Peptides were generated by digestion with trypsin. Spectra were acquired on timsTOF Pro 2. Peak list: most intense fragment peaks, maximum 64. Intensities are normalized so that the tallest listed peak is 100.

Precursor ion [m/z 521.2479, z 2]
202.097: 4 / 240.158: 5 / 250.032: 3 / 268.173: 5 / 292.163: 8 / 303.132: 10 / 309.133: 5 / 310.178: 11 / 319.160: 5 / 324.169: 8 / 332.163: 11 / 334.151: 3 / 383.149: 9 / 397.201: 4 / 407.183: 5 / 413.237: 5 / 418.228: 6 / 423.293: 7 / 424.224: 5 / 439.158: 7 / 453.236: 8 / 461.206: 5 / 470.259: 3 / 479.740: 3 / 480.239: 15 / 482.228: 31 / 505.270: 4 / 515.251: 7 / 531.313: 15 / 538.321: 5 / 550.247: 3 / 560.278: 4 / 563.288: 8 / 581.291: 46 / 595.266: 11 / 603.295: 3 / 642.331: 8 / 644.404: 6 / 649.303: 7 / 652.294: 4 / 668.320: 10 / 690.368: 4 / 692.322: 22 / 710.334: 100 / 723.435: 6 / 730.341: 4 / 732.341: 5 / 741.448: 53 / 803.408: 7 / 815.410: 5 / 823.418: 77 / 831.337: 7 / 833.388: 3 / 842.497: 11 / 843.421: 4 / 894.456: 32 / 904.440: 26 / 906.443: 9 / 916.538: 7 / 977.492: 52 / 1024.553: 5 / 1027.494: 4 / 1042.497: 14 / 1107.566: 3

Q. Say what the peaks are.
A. 310.178 = y2, 482.228 = y4, 581.291 = y5, 710.334 = y6, 823.418 = y7, 894.456 = y8, 332.163 = b3, 461.206 = b4, 560.278 = b5, 292.163 = y2-H2O, 563.288 = y5-H2O, 692.322 = y6-H2O, 668.320 = b7-CH4SO, 413.237 = internal ALEV

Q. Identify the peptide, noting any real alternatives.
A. M[Oxidation]ALEVGDYK - 0.99

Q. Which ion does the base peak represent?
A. Ion y6 is the peak at m/z 710.334: the last 6 residues (EVGDYK), charge 1+.

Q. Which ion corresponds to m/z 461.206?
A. The ion b4 gives the peak at m/z 461.206; it corresponds to the first 4 residues (MALE), charge 1+.

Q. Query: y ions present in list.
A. y2, y4, y5, y6, y7 and y8.